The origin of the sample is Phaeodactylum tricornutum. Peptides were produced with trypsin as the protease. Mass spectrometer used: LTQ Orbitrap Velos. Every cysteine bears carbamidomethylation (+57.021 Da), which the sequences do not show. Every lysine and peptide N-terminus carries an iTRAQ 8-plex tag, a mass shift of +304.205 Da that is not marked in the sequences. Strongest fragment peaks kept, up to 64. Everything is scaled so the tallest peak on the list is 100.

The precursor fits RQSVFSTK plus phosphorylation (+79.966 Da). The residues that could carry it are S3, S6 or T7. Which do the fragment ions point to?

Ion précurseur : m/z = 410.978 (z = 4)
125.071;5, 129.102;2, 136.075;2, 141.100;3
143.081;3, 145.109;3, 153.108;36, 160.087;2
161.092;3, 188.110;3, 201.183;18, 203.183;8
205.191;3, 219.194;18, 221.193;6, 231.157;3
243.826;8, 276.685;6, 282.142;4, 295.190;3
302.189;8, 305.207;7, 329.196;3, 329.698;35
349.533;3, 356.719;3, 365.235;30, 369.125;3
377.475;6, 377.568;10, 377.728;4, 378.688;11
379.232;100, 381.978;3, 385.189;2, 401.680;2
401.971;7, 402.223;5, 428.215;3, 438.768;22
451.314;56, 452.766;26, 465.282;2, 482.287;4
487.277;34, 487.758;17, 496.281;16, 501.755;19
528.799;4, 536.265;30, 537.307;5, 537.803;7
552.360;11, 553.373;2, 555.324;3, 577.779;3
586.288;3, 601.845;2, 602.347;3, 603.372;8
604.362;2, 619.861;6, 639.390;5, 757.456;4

Site = S3; peptide = RQS[Phospho]VFSTK. S3, not S6, is consistent with b3++ at 378.688, b5++ at 501.755 and y3 at 639.390. b3++ at 378.688, b5++ at 501.755 and y2 at 552.360 will fit S3 but will not fit T7.

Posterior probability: 99%
Assigned peaks: 231.157: b1++, 276.685: y2++, 295.190: b2++, 305.207: tag ion, 329.698: b3-H3PO4++, 378.688: b3++, 379.232: b4-H3PO4++, 428.215: b4++, 451.314: y1, 452.766: b5-H3PO4++, 496.281: b6-H3PO4++, 501.755: b5++, 536.265: b6-H2O++, 552.360: y2, 639.390: y3, 757.456: b4-H3PO4